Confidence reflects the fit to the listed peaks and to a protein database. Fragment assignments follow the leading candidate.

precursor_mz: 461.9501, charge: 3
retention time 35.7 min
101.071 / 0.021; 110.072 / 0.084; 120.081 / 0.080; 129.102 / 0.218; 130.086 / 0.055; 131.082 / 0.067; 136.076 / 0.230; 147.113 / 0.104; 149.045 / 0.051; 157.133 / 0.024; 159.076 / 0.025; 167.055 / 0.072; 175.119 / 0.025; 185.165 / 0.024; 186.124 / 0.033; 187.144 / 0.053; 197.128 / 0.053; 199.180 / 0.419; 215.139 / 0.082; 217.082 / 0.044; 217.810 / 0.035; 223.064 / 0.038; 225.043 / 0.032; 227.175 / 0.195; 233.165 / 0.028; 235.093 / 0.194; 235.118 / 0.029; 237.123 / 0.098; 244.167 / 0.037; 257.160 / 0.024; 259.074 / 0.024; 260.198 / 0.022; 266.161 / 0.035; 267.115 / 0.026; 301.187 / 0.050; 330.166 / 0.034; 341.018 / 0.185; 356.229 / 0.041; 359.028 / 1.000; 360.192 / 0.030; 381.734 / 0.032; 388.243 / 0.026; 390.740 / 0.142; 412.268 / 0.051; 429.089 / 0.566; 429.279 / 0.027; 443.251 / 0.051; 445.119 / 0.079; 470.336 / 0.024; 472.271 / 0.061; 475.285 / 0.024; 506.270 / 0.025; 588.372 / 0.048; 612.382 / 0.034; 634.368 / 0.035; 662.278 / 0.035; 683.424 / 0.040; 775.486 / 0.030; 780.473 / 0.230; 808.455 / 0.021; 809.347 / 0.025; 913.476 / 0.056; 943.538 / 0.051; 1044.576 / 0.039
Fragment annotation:
199.180	a2+
136.076	Imm-Y
780.473	y7+
129.102	y1-H2O+
227.175	b2+
390.740	y7++
147.113	y1+
110.072	Imm-H
472.271	y8++
130.086	y1-NH3+
943.538	y8+
412.268	y3+
683.424	y6+
1044.576	y9+
634.368	PATVHK internal
612.382	y5+
381.734	y7-H2O++
506.270	PATVH internal
Call: LIITYPATVHKK
Probability: 99%
Chemical formula: C66H110N16O16
Calculated mass: 1382.8286 Da
Bonds covered: 8 of 11
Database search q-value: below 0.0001
Order not shown by the fragments: T8-V9, H10-K11

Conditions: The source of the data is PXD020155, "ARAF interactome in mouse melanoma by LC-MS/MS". Species sampled: Mus musculus. The digestion used trypsin. Fragment spectra were generated by HCD and measured on Q Exactive HF-X.